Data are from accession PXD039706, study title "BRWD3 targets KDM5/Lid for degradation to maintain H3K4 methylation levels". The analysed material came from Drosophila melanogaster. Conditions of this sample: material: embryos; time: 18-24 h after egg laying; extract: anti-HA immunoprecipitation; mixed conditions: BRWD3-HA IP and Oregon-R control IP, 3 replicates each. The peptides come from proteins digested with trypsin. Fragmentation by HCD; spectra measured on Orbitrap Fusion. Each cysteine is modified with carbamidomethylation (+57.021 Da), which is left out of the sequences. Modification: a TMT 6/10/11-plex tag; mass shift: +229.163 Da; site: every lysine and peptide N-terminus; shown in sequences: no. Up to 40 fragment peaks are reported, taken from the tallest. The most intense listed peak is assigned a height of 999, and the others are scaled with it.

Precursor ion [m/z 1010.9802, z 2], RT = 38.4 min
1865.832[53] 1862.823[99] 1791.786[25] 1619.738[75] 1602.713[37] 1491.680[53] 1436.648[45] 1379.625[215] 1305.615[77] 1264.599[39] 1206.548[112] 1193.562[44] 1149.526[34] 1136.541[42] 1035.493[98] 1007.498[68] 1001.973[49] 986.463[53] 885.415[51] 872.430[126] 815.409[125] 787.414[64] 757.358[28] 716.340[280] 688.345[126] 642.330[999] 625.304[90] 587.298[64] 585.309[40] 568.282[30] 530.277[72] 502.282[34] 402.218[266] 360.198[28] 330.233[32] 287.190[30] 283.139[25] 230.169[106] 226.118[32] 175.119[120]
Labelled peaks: 175.119 (y1) | 226.118 (int(PQ)) | 230.169 (whole tag) | 283.139 (int(GPQ)) | 287.190 (b1) | 360.198 (y3) | 402.218 (b2) | 502.282 (a3) | 530.277 (b3) | 568.282 (y5-NH3) | 585.309 (y5) | 587.298 (b4) | 625.304 (y6-NH3) | 642.330 (y6) | 688.345 (a5) | 716.340 (b5) | 757.358 (y7) | 787.414 (a6) | 815.409 (b6) | 872.430 (b7) | 885.415 (y9) | 986.463 (y10) | 1001.973 (p-H2O(2+)) | 1007.498 (a8) | 1035.493 (b8) | 1136.541 (b9) | 1149.526 (y11) | 1193.562 (b10) | 1206.548 (y12) | 1264.599 (b11) | 1305.615 (y13) | 1379.625 (b12) | 1436.648 (b13) | 1491.680 (y15) | 1602.713 (y16-NH3) | 1619.738 (y16)
Suggested sequence: GDQGEVGYTGADGPQGQR, 0.99
Elemental formula: C80[13C]4H130N25[15N]O32
Calculated monoisotopic mass: 2019.9449 Da
Cleavages seen: 15 of 17
Taxon: Drosophila melanogaster
Precursor neutral mass: 2019.946 Da
Order not fixed by the main ion series: P14-Q15, G16-Q17